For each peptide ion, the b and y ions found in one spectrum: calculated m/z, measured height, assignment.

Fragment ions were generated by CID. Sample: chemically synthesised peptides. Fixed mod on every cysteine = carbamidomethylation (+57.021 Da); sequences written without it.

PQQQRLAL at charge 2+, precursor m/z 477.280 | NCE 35
203.14, 4 (y2)
226.12, 30 (b2)
316.22, 1 (y3)
319.67, 19 (b5²⁺)
354.18, 12 (b3)
376.21, 26 (b6²⁺)
411.73, 100 (b7²⁺)
428.75, 5 (y7²⁺)
472.32, 7 (y4)
600.38, 17 (y5)
638.34, 8 (b5)
728.44, 67 (y6)
751.42, 5 (b6)
822.46, 4 (b7)
856.50, 10 (y7)

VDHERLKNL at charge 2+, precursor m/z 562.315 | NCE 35
246.14, 9 (y2)
352.16, 3 (b3)
439.75, 18 (b7²⁺)
455.27, 100 (y7²⁺)
481.20, 6 (b4)
487.32, 24 (y4)
496.77, 36 (b8²⁺)
512.78, 9 (y8²⁺)
637.31, 6 (b5)
643.42, 6 (y5)
750.39, 6 (b6)
772.47, 6 (y6)
878.48, 18 (b7)

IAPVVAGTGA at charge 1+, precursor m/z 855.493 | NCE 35
376.18, 4 (y5)
381.25, 10 (b4)
475.25, 11 (y6)
480.32, 25 (b5)
551.36, 37 (b6)
608.38, 30 (b7)
671.37, 100 (y8)
709.42, 69 (b8)
742.41, 14 (y9)
766.45, 52 (b9)

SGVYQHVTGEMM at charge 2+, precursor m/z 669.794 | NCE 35
244.13, 5 (b3)
281.10, 35 (y2)
407.19, 7 (b4)
410.14, 10 (y3)
436.72, 2 (b8²⁺)
465.23, 2 (b9²⁺)
466.70, 8 (y8²⁺)
467.16, 12 (y4)
529.75, 34 (b10²⁺)
535.25, 6 (b5)
548.23, 21 (y9²⁺)
568.21, 18 (y5)
595.27, 83 (b11²⁺)
597.77, 9 (y10²⁺)
626.28, 6 (y11²⁺)
771.38, 28 (b7)
804.34, 13 (y7)
872.43, 49 (b8)
929.45, 8 (b9)
932.40, 7 (y8)
1058.49, 100 (b10)
1095.46, 15 (y9)
1189.53, 20 (b11)

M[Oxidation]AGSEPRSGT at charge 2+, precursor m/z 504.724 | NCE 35
219.08, 51 (b2)
276.10, 17 (b3)
363.13, 15 (b4)
367.18, 2 (y7²⁺)
395.69, 7 (y8²⁺)
416.68, 17 (b8²⁺)
420.22, 2 (y4)
431.21, 4 (y9²⁺)
445.20, 15 (b9²⁺)
492.18, 38 (b5)
517.27, 100 (y5)
589.23, 3 (b6)
646.32, 21 (y6)
733.35, 23 (y7)
745.33, 3 (b7)
790.37, 79 (y8)
861.41, 2 (y9)
889.38, 4 (b9)

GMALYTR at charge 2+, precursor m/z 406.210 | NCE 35
175.12, 10 (y1)
189.07, 39 (b2)
260.11, 28 (b3)
276.17, 15 (y2)
276.66, 3 (y4²⁺)
312.18, 11 (y5²⁺)
373.19, 50 (b4)
377.70, 8 (y6²⁺)
439.23, 70 (y3)
536.25, 10 (b5)
552.31, 41 (y4)
623.35, 100 (y5)
637.30, 3 (b6)

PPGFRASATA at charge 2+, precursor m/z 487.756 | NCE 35
191.10, 3 (y2)
195.11, 2 (b2)
262.14, 1 (y3)
288.66, 3 (y6²⁺)
313.67, 2 (b6²⁺)
349.17, 1 (y4)
357.19, 4 (b7²⁺)
390.70, 2 (y8²⁺)
392.71, 4 (b8²⁺)
399.20, 3 (b4)
420.21, 2 (y5)
439.23, 100 (y9²⁺)
443.23, 25 (b9²⁺)
555.30, 2 (b5)
576.31, 5 (y6)
713.37, 1 (b7)
723.38, 2 (y7)
780.40, 14 (y8)
784.41, 3 (b8)
877.45, 35 (y9)

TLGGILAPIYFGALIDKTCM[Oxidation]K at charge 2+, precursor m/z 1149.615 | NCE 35
442.27, 3 (b5)
454.18, 2 (y3)
555.23, 5 (y4)
626.39, 6 (b7)
683.32, 11 (y5)
798.35, 8 (y6)
836.52, 12 (b9)
872.51, 14 (b17²⁺)
911.43, 8 (y7)
928.99, 19 (y16²⁺)
985.53, 5 (y17²⁺)
999.59, 3 (b10)
1003.04, 3 (b19²⁺)
1014.04, 6 (y18²⁺)
1024.52, 6 (y8)
1042.55, 22 (y19²⁺)
1076.56, 3 (b20²⁺)
1095.55, 6 (y9)
1099.09, 2 (y20²⁺)
1152.58, 2 (y10)
1203.68, 2 (b12)
1274.71, 3 (b13)
1299.64, 19 (y11)
1387.80, 3 (b14)
1462.71, 19 (y12)
1500.88, 3 (b15)
1575.79, 2 (y13)
1615.91, 5 (b16)
1672.84, 100 (y14)
1743.88, 19 (y15)
1845.05, 2 (b18)
1856.96, 6 (y16)

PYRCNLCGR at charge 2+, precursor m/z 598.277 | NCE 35
175.12, 6 (y1)
232.14, 6 (y2)
261.12, 10 (b2)
392.17, 13 (y3)
402.69, 10 (b6²⁺)
417.22, 19 (b3)
468.22, 39 (y7²⁺)
482.71, 10 (b7²⁺)
505.26, 23 (y4)
511.22, 13 (b8²⁺)
549.75, 26 (y8²⁺)
577.26, 100 (b4)
619.30, 13 (y5)
691.30, 16 (b5)
779.33, 65 (y6)
804.38, 32 (b6)
935.43, 6 (y7)
964.41, 10 (b7)
1021.43, 23 (b8)

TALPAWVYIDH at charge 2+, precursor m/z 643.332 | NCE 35
286.18, 17 (b3)
384.19, 3 (y3)
454.27, 3 (b5)
500.75, 63 (y8²⁺)
547.25, 9 (y4)
557.29, 57 (y9²⁺)
739.41, 6 (b7)
832.40, 7 (y6)
902.48, 2 (b8)
903.44, 4 (y7)
1000.49, 100 (y8)
1113.57, 7 (y9)

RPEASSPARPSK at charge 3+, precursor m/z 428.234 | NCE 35
147.11, 4 (y1)
227.62, 1 (b4²⁺)
254.16, 10 (b2)
271.14, 2 (b5²⁺)
314.66, 5 (b6²⁺)
328.20, 100 (y6²⁺)
331.20, 8 (y3)
363.18, 1 (b7²⁺)
371.71, 15 (y7²⁺)
383.20, 13 (b3)
415.23, 2 (y8²⁺)
450.75, 9 (y9²⁺)
454.24, 17 (b4)
476.75, 12 (b9²⁺)
487.30, 6 (y4)
515.27, 4 (y10²⁺)
525.28, 3 (b10²⁺)
541.27, 26 (b5)
558.34, 17 (y5)
563.80, 12 (y11²⁺)
568.79, 38 (b11²⁺)
628.30, 54 (b6)
655.39, 58 (y6)
742.42, 4 (y7)

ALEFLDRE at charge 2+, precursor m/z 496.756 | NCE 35
148.06, 6 (y1)
185.13, 47 (b2)
266.64, 2 (y4²⁺)
304.16, 14 (y2)
314.17, 26 (b3)
404.70, 23 (y6²⁺)
419.19, 67 (y3)
423.23, 12 (b7²⁺)
461.24, 34 (b4)
532.27, 53 (y4)
574.32, 29 (b5)
679.34, 94 (y5)
689.35, 4 (b6)
808.38, 100 (y6)
845.45, 30 (b7)

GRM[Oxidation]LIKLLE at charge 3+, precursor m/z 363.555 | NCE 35
148.06, 19 (y1)
181.09, 2 (b3²⁺)
214.13, 1 (b2)
237.63, 3 (b4²⁺)
261.14, 2 (y2)
294.17, 27 (b5²⁺)
308.21, 2 (y5²⁺)
414.76, 17 (b7²⁺)
471.30, 100 (b8²⁺)
474.25, 7 (b4)
502.32, 23 (y4)
587.33, 16 (b5)
615.41, 5 (y5)